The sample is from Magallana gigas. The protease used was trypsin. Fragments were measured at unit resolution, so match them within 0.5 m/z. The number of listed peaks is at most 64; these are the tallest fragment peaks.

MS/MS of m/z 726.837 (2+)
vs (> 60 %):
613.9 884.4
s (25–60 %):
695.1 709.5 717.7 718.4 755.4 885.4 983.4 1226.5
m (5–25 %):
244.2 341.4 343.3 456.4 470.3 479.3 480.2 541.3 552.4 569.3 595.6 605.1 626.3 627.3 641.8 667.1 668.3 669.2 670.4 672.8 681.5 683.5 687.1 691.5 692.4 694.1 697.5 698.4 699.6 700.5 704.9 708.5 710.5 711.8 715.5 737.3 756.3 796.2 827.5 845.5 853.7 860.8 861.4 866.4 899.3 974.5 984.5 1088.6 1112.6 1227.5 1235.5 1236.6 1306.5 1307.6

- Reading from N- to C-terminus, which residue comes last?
  It is lysine (K).

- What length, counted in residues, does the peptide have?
  It contains 13 residues.

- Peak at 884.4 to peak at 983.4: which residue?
  The gap equals 99.0 and corresponds to valine (V), which has a residue mass of 99.1.

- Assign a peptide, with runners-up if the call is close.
  LINEVEEM[Oxidation]GGM[Oxidation]AK
Match probability: 99%
Competing matches: -

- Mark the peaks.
  * 884.4 = y_8
* 613.9 = y_11++
* 717.7 = precursor-H2O++
* 983.4 = y_9
* 755.4 = y_7
* 885.4 = y_8 iso1
* 1226.5 = y_11
* 626.3 = y_6
* 569.3 = b_5
* 479.3 = y_5
* 984.5 = y_9 iso1
* 698.4 = b_6
* 470.3 = b_4
* 1227.5 = y_11 iso1
* 974.5 = b_8
* 1112.6 = y_10
* 1235.5 = b_11
* 756.3 = y_7 iso1
* 670.4 = y_12++ or a_6
* 699.6 = b_6 iso1
* 866.4 = y_8-H2O
* 552.4 = b_5-NH3
* 827.5 = b_7
* 541.3 = a_5
* 1306.5 = b_12
* 341.4 = b_3
* 627.3 = y_6 iso1
* 1307.6 = b_12 iso1
* 1088.6 = b_10
* 1236.6 = b_11 iso1
* 737.3 = y_7-H2O
* 681.5 = b_6-NH3
* 480.2 = y_5 iso1

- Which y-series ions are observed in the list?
  y5, y6, y7, y8, y9, y10 and y11.